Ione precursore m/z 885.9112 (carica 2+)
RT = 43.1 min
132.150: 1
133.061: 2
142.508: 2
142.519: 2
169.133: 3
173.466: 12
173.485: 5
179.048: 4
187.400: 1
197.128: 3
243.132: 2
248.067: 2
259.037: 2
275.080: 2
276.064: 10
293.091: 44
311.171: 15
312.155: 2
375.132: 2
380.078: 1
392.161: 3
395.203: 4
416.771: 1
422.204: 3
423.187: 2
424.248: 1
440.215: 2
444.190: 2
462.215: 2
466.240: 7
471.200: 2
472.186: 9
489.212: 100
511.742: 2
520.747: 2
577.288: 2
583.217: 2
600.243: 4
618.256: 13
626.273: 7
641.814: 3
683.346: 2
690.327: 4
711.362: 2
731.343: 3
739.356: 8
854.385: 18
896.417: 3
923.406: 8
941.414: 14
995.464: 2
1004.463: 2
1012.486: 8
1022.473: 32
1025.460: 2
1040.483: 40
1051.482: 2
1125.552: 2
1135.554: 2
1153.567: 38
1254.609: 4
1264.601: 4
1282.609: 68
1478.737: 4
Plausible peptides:
1. GSIHAC[Carbamidomethyl]LDSVIEPVNC[Carbamidomethyl] (prob. 99%)
Mods: carbamidomethylation on C6 and carbamidomethylation on C16
Chemical formula: C73H119N21O26S2
Mass error: +0.1 ppm
Protein match: Reticulon-like protein (rtn1, B6JZ25)
Residues: 305-320
Taxon: Schizosaccharomyces japonicus
Cleavage: one end was not made by the enzyme
Fragment matches:
* 169.133 = internal PV-CO
* 179.048 = y1
* 197.128 = internal PV
* 243.132 = internal IE
* 275.080 = y2-H2O
* 276.064 = y2-NH3
* 293.091 = y2
* 311.171 = internal PVN
* 375.132 = y3-NH3
* 392.161 = y3
* 395.203 = b4
* 440.215 = internal EPVN
* 466.240 = b5
* 471.200 = y4-H2O
* 472.186 = y4-NH3
* 489.212 = y4
* 511.742 = b10-H2O^2
* 520.747 = b10^2
* 577.288 = b11^2
* 600.243 = y5-H2O
* 618.256 = y5
* 626.273 = b6
* 641.814 = b12^2
* 690.327 = b13^2
* 711.362 = a7
* 731.343 = y6
* 739.356 = b7
* 854.385 = b8
* 923.406 = b9-H2O
* 941.414 = b9
* 1012.486 = a10
* 1022.473 = b10-H2O
* 1040.483 = b10
* 1135.554 = b11-H2O
* 1153.567 = b11
* 1254.609 = a12
* 1264.601 = b12-H2O
* 1282.609 = b12
* 1478.737 = b14

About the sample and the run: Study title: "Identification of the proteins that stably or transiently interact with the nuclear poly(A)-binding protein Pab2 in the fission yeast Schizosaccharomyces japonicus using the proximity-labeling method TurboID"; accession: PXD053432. In terms of species, the sample is from Schizosaccharomyces japonicus. The sample: material: vegetative cells; genotype: Pab2-TurboID fusion; treatment: bait: Pab2-TurboID proximity labeling; extract: streptavidin enrichment of biotinylated proteins. Digested with trypsin. Acquisition: HCD on Orbitrap Fusion.